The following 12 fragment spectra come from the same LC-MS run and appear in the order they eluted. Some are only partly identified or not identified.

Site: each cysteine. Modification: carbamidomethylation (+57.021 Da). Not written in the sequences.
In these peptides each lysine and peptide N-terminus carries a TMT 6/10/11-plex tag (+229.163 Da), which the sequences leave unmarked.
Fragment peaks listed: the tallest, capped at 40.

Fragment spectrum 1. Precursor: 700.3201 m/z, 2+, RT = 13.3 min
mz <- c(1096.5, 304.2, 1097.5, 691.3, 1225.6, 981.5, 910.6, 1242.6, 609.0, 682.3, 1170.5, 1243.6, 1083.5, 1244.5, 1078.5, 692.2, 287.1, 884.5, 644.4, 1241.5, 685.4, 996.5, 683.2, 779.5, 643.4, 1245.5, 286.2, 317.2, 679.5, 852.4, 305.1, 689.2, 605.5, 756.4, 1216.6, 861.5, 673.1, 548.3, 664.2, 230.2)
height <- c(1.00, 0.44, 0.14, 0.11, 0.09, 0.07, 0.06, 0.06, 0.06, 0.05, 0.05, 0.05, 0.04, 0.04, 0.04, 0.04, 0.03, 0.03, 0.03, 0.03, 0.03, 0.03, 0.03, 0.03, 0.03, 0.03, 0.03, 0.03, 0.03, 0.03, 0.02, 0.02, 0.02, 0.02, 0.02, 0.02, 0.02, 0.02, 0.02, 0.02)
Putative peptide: SSGSGSSMADER
Confidence: 0.99
Modifications: only the fixed ones
Molecular formula: C50[13C]4H91N16[15N]O24S
Order not fixed by the main ion series: G3-S4
Matched peaks: y2 +ER (304.2), y8 (852.4), y10 +GS (996.5), y11 +S (1083.5), b1 +S (317.2), b4 +SGS (548.3), b5 +G (605.5), b7 +SS (779.5), b8 +M (910.6), b9 +A (981.5), b10 +D (1096.5), b11 +E (1225.6), y2-H2O (286.2), y2-NH3 (287.1), b10-H2O (1078.5), b10 iso1 (1097.5)

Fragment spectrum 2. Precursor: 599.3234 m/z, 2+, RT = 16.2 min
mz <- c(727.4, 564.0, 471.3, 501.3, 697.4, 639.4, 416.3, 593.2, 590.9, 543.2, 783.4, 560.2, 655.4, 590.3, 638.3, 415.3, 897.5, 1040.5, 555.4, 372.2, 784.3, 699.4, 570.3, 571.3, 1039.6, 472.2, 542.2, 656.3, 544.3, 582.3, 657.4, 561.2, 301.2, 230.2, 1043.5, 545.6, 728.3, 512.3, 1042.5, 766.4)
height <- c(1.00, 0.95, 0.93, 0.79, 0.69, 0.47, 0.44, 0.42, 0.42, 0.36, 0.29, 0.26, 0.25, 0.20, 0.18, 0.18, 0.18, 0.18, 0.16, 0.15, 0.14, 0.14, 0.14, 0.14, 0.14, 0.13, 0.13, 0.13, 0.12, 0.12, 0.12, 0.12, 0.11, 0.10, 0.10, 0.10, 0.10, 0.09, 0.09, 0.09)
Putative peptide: AAEPEPQAR
Confidence: 0.90
Modifications: only the fixed ones
Molecular formula: C48[13C]4H85N14[15N]O17
Order not fixed by the main ion series: P4-E5, P6-R9
Matched peaks: y4 (471.3), y6 +PE (697.4), y8 +AE (897.5), b1 +A (301.2), b2 +A (372.2), b3 +E (501.3), b5 +PE (727.4), y5-H2O (582.3), a4 (570.3), a5 (699.4), precursor-H2O++ (590.3), y4 iso1 (472.2), b5 iso1 (728.3)

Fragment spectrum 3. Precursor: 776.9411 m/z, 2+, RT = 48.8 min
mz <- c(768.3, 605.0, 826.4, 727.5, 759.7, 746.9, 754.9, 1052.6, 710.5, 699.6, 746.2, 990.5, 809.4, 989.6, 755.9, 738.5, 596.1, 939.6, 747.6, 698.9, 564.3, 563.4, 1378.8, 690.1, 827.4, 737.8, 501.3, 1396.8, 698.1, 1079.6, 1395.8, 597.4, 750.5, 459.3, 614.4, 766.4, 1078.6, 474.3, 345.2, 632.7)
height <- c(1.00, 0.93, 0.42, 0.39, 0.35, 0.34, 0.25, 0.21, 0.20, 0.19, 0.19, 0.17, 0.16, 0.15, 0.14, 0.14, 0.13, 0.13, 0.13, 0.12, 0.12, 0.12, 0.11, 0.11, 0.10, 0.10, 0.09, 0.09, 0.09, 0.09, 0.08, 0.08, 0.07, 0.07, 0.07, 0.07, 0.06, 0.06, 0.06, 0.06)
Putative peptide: DRLLPPTQNNR
Confidence: 0.99
Modifications: only the fixed ones
Molecular formula: C63[13C]4H114N21[15N]O20
Order not fixed by the main ion series: P5-N10
Matched peaks: y7 (826.4), y8 +L (939.6), y9 +L (1052.6), y10++ +R (605.0), b1 +D (345.2), b2 +R (501.3), b4 +LL (727.5), b10 (1378.8), b10++ (690.1), y7-NH3 (809.4), b4-NH3 (710.5), a4 (699.6), precursor-H2O++ (768.3), y7 iso1 (827.4)

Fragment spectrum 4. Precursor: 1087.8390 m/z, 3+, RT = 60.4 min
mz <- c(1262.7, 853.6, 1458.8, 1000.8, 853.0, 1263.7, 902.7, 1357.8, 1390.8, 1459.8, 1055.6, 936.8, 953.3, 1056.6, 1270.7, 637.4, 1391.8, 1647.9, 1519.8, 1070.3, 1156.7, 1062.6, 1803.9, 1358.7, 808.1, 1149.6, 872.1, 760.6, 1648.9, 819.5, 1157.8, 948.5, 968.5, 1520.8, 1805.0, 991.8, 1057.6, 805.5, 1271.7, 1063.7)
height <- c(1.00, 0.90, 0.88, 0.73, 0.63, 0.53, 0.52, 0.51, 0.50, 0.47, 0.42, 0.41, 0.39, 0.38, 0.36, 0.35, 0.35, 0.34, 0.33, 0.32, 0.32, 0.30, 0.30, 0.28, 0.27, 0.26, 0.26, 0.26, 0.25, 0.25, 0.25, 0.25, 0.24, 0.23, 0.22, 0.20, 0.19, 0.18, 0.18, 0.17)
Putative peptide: ENM(ox)AQENSIQEQGVTSNTSDSESSSK
Confidence: 0.99
Modifications: oxidation on M3
Molecular formula: C123[13C]8H215N35[15N]2O57S
Order not fixed by the main ion series: E1-Q5, S21-E22, S23-K26
Matched peaks: y4 (637.4), y6 +SE (853.6), y7 +D (968.5), y8 +S (1055.6), y9 +T (1156.7), y10 +N (1270.7), y11 +S (1357.8), y12 +T (1458.8), y14++ +GV (808.1), y15++ +Q (872.1), y16++ +E (936.8), y17++ +Q (1000.8), b5 (819.5), b6 +E (948.5), b7 +N (1062.6), b8 +S (1149.6), b9 +I (1262.7), b10 +Q (1390.8), b11 +E (1519.8), b11++ (760.6), b12 +Q (1647.9), b13++ +G (853.0), b14 +V (1803.9), b14++ (902.7), b15++ +T (953.3), y17-H2O++ (991.8), b7 iso1 (1063.7), b9 iso1 (1263.7), y10 iso1 (1271.7), y11 iso1 (1358.7), b10 iso1 (1391.8), y12 iso1 (1459.8), b11 iso1 (1520.8), b12 iso1 (1648.9), b14 iso1 (1805.0)

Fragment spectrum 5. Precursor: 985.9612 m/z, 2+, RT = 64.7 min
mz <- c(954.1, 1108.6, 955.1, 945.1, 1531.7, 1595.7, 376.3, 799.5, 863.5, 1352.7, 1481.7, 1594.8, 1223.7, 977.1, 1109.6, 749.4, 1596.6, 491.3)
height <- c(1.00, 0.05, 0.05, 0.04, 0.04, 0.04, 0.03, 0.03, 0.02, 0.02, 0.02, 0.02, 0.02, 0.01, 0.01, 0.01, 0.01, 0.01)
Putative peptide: M(ox)IEEDTEEEEDK
Confidence: 0.90
Modifications: oxidation on M1
Molecular formula: C75[13C]8H133N15[15N]2O35S
Order not fixed by the main ion series: E4-D5, T6-E8
Matched peaks: y1 +K (376.3), y2 +D (491.3), y4 +EE (749.4), y7 +TEE (1108.6), y9 +ED (1352.7), y10 +E (1481.7), y11 +I (1594.8), b5 (863.5), b11 (1595.7), y7 iso1 (1109.6), b11 iso1 (1596.6)

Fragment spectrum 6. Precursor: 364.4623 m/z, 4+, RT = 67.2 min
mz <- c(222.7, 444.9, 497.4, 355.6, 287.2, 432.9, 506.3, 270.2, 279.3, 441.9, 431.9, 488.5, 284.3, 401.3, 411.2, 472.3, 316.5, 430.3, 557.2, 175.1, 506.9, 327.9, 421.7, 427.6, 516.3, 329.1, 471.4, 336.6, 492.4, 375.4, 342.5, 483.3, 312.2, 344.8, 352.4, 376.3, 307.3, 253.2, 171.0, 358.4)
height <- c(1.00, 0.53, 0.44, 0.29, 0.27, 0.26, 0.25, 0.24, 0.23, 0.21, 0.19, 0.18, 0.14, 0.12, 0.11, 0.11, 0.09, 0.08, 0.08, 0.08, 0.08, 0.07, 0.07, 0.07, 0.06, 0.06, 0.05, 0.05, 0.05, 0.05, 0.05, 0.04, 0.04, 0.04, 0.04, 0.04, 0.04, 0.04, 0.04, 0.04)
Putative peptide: ISHSLDELRR
Confidence: 0.99
Modifications: only the fixed ones
Molecular formula: C59[13C]4H108N19[15N]O19
Order not fixed by the main ion series: L8-R9
Matched peaks: y1 +R (175.1), y3++ +LR (222.7), y4++ +E (287.2), y5++ +D (344.8), y6++ +L (401.3), y7++ +S (444.9), y9++ +SH (557.2), b2 +IS (430.3), b3++ +H (284.3), b6++ +SLD (441.9), b7++ +E (506.3), b6-H2O++ (432.9), b7-H2O++ (497.4)

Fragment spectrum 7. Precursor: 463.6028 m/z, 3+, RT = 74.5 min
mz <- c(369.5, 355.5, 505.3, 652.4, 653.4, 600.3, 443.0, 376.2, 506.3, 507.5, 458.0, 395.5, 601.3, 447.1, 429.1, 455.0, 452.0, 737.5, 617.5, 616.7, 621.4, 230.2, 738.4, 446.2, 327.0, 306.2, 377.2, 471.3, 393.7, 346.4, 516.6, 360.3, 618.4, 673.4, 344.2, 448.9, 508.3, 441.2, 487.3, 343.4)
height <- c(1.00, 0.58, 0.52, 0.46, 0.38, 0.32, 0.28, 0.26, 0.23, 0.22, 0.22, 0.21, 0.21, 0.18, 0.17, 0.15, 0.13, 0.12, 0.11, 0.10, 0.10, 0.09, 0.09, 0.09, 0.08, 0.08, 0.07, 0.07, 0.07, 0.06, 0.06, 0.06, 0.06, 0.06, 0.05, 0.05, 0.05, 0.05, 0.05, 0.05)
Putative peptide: LQEHFEK
Confidence: 0.99
Modifications: only the fixed ones
Molecular formula: C58[13C]8H103N13[15N]2O17
Order not fixed by the main ion series: none
Matched peaks: y1 +K (376.2), y2 +E (505.3), y3 +F (652.4), y4++ +H (395.5), b1 +L (343.4), b2 +Q (471.3), b3 +E (600.3), b4 +H (737.5), b4++ (369.5), b5++ +F (443.0), y2-H2O (487.3), b4-H2O++ (360.3), precursor-H2O+++ (458.0), y1 iso1 (377.2), y2 iso1 (506.3)

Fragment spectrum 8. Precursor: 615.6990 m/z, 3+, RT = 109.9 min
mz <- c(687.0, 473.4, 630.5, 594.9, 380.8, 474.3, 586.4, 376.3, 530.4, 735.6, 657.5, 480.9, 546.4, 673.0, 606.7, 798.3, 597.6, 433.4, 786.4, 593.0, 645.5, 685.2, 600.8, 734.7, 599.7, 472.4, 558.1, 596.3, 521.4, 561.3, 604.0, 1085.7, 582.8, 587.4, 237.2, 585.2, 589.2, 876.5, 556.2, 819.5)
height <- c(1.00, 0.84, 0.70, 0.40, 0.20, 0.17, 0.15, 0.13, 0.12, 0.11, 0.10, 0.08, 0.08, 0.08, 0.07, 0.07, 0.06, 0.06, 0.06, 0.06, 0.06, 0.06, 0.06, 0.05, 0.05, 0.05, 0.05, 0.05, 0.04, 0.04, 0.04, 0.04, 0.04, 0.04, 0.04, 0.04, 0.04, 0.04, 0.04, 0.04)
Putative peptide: RGTTDLSVEALPK
Confidence: 0.99
Modifications: only the fixed ones
Molecular formula: C75[13C]8H143N19[15N]2O25
Order not fixed by the main ion series: R1-T4, L6-S7
Matched peaks: y1 +K (376.3), y2 +P (473.4), y2++ (237.2), y3 +L (586.4), y4 +A (657.5), y5 +E (786.4), y8 +LSV (1085.7), b4 (645.5), b5++ +D (380.8), b7++ +LS (480.9), b8++ +V (530.4), b9++ +E (594.9), b10++ +A (630.5), b11++ +L (687.0), b12++ +P (735.6), b8-H2O++ (521.4), y2 iso1 (474.3), y3 iso1 (587.4)

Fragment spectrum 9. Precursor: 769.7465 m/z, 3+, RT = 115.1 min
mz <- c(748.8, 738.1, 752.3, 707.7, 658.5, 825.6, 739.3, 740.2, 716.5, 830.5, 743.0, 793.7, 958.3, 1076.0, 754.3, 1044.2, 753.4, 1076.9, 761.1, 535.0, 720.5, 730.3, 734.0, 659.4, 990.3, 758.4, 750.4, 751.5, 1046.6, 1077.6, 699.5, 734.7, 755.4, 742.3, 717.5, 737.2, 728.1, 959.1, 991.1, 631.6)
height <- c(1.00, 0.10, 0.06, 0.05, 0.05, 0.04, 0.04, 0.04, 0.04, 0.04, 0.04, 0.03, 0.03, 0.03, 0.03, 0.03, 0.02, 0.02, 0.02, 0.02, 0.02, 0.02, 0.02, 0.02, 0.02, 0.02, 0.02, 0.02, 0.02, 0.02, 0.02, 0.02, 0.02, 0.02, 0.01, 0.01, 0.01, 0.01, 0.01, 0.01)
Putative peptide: VTLDGDSEEM(ox)GVIPSKR
Confidence: 0.90
Modifications: oxidation on M10
Molecular formula: C92[13C]8H169N23[15N]2O34S
Order not fixed by the main ion series: V1-D4, G5-D6, S7-I13, P14-R17
Matched peaks: y4 (716.5), y11++ (739.3), y13++ +GD (825.6), b4 (658.5), b6 +GD (830.5), b4 iso1 (659.4), y4 iso1 (717.5)

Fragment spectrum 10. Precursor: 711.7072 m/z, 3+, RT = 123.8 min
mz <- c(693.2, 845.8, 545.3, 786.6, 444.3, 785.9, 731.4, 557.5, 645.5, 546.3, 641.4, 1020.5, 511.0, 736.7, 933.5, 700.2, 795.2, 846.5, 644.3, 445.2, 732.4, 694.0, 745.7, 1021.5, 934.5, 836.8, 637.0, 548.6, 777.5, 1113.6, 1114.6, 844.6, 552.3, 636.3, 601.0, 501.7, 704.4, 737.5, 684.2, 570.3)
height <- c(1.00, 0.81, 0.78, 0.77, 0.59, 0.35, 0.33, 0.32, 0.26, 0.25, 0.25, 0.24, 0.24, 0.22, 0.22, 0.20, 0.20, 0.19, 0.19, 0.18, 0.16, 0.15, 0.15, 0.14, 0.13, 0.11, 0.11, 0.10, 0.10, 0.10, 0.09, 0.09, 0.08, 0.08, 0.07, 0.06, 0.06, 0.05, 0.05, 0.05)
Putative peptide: DIVM(ox)TQSPATLSVTPGDR
Confidence: 0.99
Modifications: oxidation on M4
Molecular formula: C87[13C]4H154N23[15N]O32S
Order not fixed by the main ion series: D1-M4, T5-Q6, P8-T10, P15-R18
Matched peaks: y4 (444.3), y5 +T (545.3), y6 +V (644.3), y7 +S (731.4), y8 +L (844.6), y11 +PAT (1113.6), y11++ (557.5), y12++ +S (601.0), b4 (704.4), b6 +TQ (933.5), b7 +S (1020.5), b10++ +PAT (645.5), b12++ +LS (745.7), b13++ +V (795.2), b14++ +T (845.8), b10-H2O++ (636.3), b11-H2O++ (693.2), b13-H2O++ (785.9), a5 (777.5), y4 iso1 (445.2), y5 iso1 (546.3), y7 iso1 (732.4), b6 iso1 (934.5), b7 iso1 (1021.5)

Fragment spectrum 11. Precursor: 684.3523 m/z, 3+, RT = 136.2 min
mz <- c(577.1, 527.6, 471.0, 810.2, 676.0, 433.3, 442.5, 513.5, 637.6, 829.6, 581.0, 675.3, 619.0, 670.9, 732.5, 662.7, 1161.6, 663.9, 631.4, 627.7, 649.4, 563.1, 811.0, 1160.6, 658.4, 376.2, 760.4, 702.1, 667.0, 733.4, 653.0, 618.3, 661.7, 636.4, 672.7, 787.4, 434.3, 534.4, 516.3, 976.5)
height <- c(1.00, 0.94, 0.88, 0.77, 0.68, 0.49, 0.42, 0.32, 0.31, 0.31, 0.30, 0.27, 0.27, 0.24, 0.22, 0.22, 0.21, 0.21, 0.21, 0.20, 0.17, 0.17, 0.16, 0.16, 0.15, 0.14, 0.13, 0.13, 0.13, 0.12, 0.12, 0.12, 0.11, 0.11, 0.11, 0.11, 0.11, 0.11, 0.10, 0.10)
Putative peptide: SDLIEDEELEDTGK
Confidence: 0.99
Modifications: only the fixed ones
Molecular formula: C81[13C]8H145N17[15N]2O35
Order not fixed by the main ion series: S1-I4, D6-E8
Matched peaks: y1 +K (376.2), y2 +G (433.3), y3 +T (534.4), y4 +D (649.4), b4 (658.4), b5 +E (787.4), b8 +DEE (1160.6), b8++ (581.0), b9++ +L (637.6), b10++ +E (702.1), y4-H2O (631.4), y5-H2O (760.4), b13-H2O++ (829.6), b7++ or y3-H2O (516.3), b12++ or y12++ (810.2), y2 iso1 (434.3)

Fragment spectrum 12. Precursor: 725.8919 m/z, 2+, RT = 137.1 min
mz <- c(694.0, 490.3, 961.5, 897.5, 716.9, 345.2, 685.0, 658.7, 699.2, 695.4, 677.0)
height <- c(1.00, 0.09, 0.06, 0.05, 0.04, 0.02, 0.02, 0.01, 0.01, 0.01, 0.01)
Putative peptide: DQM(ox)LLDTLTR
Confidence: 0.60
Other contenders: something unlisted - 0.40
Matched peaks: y4 (490.3), b1 +D (345.2), precursor-H2O++ (716.9)

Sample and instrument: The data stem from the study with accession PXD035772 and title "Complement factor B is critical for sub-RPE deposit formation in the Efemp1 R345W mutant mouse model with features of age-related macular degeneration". Taxonomy: Mus musculus. Digestion was done with trypsin. Which instrument and fragmentation? Orbitrap Fusion Lumos and CID. The fragment scans are low resolution (about ±0.5 m/z).